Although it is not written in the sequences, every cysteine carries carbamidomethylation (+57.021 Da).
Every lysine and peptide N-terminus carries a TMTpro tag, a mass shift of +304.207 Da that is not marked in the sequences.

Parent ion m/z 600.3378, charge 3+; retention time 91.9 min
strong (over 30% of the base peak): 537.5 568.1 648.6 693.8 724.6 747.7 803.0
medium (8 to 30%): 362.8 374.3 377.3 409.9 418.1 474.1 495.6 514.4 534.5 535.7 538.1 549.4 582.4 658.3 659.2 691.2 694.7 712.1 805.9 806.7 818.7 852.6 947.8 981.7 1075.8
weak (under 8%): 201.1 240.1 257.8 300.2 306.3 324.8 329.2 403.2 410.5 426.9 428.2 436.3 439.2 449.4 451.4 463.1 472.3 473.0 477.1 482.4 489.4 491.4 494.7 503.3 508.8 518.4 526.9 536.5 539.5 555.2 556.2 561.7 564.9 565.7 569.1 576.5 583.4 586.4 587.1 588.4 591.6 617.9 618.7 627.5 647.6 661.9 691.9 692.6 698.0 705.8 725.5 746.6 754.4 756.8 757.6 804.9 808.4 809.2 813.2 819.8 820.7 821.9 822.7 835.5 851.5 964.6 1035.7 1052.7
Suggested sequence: MLVVAEQPLHAMR
Match confidence: very high, 99%
Molecular formula: C73[13C]7H136N20[15N]2O20S2 | Calculated mass: 1797.9918 Da | Mass error: -0.1 ppm | Bonds covered: 11 of 12 | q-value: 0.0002 | From protein: E3 ubiquitin-protein ligase UBR5 (UBR5, O95071) | Residues: 2643-2655 | Protein's organism: Homo sapiens | Stretches of unproven order: M12-R13
Marked peaks:
* 306.3 = y2
* 362.8 = y6 2+
* 377.3 = y3
* 426.9 = y7 2+
* 436.3 = b1
* 491.4 = y8 2+
* 514.4 = y4
* 526.9 = y9 2+
* 549.4 = b2
* 576.5 = y10 2+
* 627.5 = y5
* 648.6 = b3
* 712.1 = b10 2+
* 724.6 = y6
* 725.5 = y6 isotope
* 747.7 = b4 or b11 2+
* 818.7 = b5
* 819.8 = b5 isotope
* 852.6 = y7
* 947.8 = b6
* 981.7 = y8
* 1052.7 = y9
* 1075.8 = b7

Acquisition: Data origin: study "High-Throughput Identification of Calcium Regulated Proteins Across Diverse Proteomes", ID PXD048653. Derived from Homo sapiens. Conditions of this sample: strain: HEK293T; material: cell lysate, soluble fraction after heating; treatment: thermal gradient 42-62 °C (PISA). Proteolysis: trypsin. Fragmentation was carried out by CID, with Orbitrap Eclipse as the instrument. Fragment tolerance: 0.5 m/z.